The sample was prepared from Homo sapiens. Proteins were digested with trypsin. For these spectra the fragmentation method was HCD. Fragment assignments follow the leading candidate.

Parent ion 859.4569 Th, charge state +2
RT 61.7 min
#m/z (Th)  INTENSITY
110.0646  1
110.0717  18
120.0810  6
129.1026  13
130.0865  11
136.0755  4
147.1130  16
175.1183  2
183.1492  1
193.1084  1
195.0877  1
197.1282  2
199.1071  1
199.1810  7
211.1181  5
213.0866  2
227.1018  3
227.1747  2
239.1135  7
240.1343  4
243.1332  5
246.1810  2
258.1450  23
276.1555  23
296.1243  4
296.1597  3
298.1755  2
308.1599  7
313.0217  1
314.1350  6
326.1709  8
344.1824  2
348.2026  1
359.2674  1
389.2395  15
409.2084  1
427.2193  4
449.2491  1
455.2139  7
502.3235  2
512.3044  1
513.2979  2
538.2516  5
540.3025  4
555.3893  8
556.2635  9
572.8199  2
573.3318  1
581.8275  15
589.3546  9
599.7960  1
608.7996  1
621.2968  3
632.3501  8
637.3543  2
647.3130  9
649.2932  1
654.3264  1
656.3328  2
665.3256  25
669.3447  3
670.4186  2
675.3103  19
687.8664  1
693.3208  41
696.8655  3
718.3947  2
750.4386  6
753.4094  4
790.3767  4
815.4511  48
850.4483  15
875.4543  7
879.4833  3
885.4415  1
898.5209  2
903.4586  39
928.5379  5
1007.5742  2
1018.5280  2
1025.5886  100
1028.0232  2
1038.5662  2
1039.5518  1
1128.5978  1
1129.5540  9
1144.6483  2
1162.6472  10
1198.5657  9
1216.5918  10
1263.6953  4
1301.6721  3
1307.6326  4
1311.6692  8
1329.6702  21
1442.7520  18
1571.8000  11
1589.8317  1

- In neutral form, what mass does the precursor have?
  Take the m/z, subtract 1.00728, multiply what remains by 2, and you get 1716.899 Da.

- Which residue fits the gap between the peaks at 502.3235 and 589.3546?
  Difference 87.0311, in line with serine (S) (residue mass 87.0320).

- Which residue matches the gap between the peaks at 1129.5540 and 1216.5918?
  The gap comes to 87.0378. The residue that fits is serine (S), residue mass 87.0320.

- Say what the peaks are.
  y1 +K	147.11
y2 +E	276.16
y3 +I	389.24
y4 +L	502.32
y5 +S	589.35
y6 +E	718.39
y7 +P	815.45
y8 +I	928.54
y9 +P	1025.59
y9++	513.30
y10 +H	1162.65
y10++	581.83
y11 +T	1263.70
y11++	632.35
y13++ +IE	753.41
b2 +(-17.03)-QT	213.09
b3 +I	326.17
b4 +E	455.21
b5 +T	556.26
b6 +H	693.32
b7 +P	790.38
b8 +I	903.46
b10 +PE	1129.55
b11 +S	1216.59
b11++	608.80
b12 +L	1329.67
b13 +I	1442.75
b14 +E	1571.80
y1-H2O	129.10
y1-NH3	130.09
y2-H2O	258.15
y9-H2O	1007.57
y10-H2O++	572.82
y12-H2O++	687.87
y14-NH3	1589.83
b3-H2O	308.16
b5-H2O	538.25
b6-H2O	675.31
b8-H2O	885.44
b11-H2O	1198.57
b11-H2O++	599.80
b12-H2O	1311.67
b12-H2O++	656.33
a3	298.18
a4	427.22
a6	665.33
a12	1301.67
prec-H2O++	850.45
internal-PE-CO	199.11
internal-LI-CO	199.18
internal-TH-CO	211.12
internal-PE	227.10
internal-LI	227.17
internal-TH	239.11
internal-IE	243.13
internal-PES-H2O	296.12
internal-PES	314.14
internal-TIE	344.18
internal-HPI	348.20
internal-THPI	449.25
internal-PESLI	540.30
internal-PIPESL	637.35
internal-PESLIE	669.34
imm H	110.07

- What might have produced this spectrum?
  (-17.03)-QTIETHPIPESLIEK
P(correct): 0.99
Alternative assignments: n/a

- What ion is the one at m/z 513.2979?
  The ion at m/z 513.2979 is y9++, corresponding to the last 9 residues (PIPESLIEK), charge 2+.

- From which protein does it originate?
  RNA 5'-monophosphate methyltransferase (BCDIN3D, Q7Z5W3), residues 266 to 280.

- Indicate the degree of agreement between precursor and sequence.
  Since the calculated m/z is 859.4540, the error works out to +3.4 ppm.